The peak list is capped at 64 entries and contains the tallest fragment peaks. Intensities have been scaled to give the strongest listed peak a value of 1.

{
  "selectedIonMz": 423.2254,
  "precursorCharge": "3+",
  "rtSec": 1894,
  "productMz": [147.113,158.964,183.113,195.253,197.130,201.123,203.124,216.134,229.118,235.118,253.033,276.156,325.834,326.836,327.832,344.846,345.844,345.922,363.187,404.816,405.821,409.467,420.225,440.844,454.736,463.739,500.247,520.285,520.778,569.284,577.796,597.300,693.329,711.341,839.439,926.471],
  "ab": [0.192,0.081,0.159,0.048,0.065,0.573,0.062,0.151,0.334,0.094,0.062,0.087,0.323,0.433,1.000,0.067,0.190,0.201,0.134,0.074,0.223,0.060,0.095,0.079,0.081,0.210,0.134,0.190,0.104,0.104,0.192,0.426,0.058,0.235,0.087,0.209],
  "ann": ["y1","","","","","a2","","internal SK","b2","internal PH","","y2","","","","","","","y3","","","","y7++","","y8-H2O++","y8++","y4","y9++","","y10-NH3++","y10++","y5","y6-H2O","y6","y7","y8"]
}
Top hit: LDLSKNPHSEK
Est. probability: 99%
Alternative assignments: none found
PTMs: none
Formula: C54H90N16O19
Calculated monoisotopic mass: 1266.6568 Da
Error: -1.9 ppm
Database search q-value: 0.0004
Protein match: Aminoacyltransferase FemA (fibB, A0A0H2ZM89)
Residues: 262-272
Organism: Streptococcus pneumoniae
Measured neutral mass: 1266.654 Da
Order not fixed by the main ion series: none

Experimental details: Biological source: Streptococcus pneumoniae D39. Conditions of this sample: strain: D39; material: cell lysate; medium: C+Y medium; time: exponential phase (OD600 0.2); extract: GFP-Trap pull-down. The peptides result from digestion with trypsin. Data were collected on Orbitrap Exploris 480.